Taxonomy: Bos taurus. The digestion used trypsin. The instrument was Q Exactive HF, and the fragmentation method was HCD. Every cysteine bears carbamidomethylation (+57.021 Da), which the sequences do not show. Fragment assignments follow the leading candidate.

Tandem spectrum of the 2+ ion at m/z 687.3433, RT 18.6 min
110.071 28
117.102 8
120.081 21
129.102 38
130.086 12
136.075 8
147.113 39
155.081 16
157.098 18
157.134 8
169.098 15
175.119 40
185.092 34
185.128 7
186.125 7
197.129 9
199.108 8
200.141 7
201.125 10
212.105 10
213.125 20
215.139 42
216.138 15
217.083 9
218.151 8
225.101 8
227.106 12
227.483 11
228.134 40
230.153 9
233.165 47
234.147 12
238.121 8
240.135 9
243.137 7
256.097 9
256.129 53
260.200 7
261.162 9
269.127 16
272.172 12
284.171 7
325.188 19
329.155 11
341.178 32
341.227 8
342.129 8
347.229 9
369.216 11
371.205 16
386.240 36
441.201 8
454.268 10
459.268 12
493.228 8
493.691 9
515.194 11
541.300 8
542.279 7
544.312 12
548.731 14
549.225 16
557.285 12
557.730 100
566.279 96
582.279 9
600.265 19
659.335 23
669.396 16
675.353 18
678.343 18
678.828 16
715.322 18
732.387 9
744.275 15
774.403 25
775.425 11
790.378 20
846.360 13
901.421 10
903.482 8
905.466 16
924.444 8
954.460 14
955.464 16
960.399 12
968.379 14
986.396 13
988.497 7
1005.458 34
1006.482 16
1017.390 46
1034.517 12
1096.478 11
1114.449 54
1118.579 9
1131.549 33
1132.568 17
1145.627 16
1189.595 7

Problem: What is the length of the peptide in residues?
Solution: Residues: 14.

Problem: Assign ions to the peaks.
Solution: 147.11: y1 +K, 218.15: y2 +A, 386.24: y4 +PA, 544.31: y6 +GT, 659.34: y7 +N[Deamidated], 790.38: y8 +M, 1005.46: y10 +SQ, 1189.60: y12 +AL, 185.09: b2 +SP, 256.13: b3 +A, 369.22: b4 +L, 129.10: y1-H2O, 130.09: y1-NH3, 200.14: y2-H2O, 201.13: y2-NH3, 901.42: y9-NH3, 238.12: b3-H2O, 157.10: a2, 228.13: a3, 678.34: prec-H2O^2, 678.83: prec-NH3^2, 240.14: internal PAA

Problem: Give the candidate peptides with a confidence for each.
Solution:
  SPALSQMN[Deamidated]GTPAAK 0.99

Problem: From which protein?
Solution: MYB binding protein 1a (MYBBP1A, E1BKX3), residues 1241 to 1254.

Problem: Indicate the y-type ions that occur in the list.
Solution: y1, y2, y4, y6, y7, y8, y10 and y12.

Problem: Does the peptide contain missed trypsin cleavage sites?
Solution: No, none.

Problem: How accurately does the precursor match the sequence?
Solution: Compared with the calculated m/z (687.3401), the error amounts to +4.6 ppm.